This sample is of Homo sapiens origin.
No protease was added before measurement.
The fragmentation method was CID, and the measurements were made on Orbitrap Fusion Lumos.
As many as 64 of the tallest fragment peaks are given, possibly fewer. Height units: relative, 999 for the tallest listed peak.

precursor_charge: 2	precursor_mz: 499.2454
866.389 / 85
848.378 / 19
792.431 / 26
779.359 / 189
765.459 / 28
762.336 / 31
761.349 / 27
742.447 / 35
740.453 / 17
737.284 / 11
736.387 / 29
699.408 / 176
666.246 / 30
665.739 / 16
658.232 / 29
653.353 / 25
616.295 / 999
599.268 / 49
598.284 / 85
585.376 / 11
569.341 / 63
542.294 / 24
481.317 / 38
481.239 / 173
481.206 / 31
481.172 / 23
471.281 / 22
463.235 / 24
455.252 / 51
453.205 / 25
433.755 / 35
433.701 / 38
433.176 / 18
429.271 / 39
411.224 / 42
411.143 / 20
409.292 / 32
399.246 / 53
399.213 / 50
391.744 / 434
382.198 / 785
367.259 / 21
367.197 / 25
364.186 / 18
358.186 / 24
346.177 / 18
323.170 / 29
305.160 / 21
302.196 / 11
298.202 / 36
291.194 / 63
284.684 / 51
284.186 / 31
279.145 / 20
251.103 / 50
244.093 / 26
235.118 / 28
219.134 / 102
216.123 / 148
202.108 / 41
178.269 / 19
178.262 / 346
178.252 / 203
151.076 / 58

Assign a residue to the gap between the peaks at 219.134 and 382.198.
Gap 163.064: tyrosine (Y), residue mass 163.063.

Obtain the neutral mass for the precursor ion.
996.476 Da, where the mass equals 2 times (m/z − 1.00728).

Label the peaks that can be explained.
y2	219.134
y3	382.198
y6	653.353
b2	244.093
b6	616.295
b7	779.359
b8	866.389
y3-H2O	364.186
y7-H2O	736.387
b6-H2O	598.284
b6-NH3	599.268
b7-H2O	761.349
b7-NH3	762.336
b8-H2O	848.378
int(YS)	251.103

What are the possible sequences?
NETTGLYSL, near certain

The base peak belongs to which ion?
mz=616.295; ion=b6; description=the first 6 residues (NETTGL), charge 1+